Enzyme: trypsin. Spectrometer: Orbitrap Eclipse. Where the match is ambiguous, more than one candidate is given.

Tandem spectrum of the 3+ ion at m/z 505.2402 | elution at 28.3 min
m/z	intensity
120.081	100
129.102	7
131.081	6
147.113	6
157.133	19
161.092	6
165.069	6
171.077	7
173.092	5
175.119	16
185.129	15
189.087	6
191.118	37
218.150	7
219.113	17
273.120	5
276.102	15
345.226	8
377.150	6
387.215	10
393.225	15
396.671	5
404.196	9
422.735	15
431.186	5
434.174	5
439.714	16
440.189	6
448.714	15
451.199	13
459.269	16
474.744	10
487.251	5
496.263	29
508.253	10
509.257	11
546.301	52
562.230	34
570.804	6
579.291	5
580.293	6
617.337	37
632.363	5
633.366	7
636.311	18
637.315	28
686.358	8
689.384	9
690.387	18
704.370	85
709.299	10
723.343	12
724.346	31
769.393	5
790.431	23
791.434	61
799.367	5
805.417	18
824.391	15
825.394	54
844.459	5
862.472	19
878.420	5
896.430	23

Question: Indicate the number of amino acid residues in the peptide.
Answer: A total of 14 residues.

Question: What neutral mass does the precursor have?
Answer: First m/z − 1.00728, then × 3: 1512.699 Da.

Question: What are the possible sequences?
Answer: M[Oxidation]QTGQFTSASNAVR
ID confidence: 0.99
Also possible: none close

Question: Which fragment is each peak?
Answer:
120.081,immonium F
175.119,y1+
273.120,int. ASN
276.102,b2+
345.226,y3+
377.150,b3+
434.174,b4+
459.269,y4+
546.301,y5+
562.230,b5+
617.337,y6+
686.358,y7-H2O+
704.370,y7+
709.299,b6+
805.417,y8+

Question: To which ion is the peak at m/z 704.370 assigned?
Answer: m/z 704.370 is labelled y7+, which refers to the last 7 residues (SASNAVR), charge 1+.

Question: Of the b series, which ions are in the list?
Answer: b2, b3, b4, b5 and b6.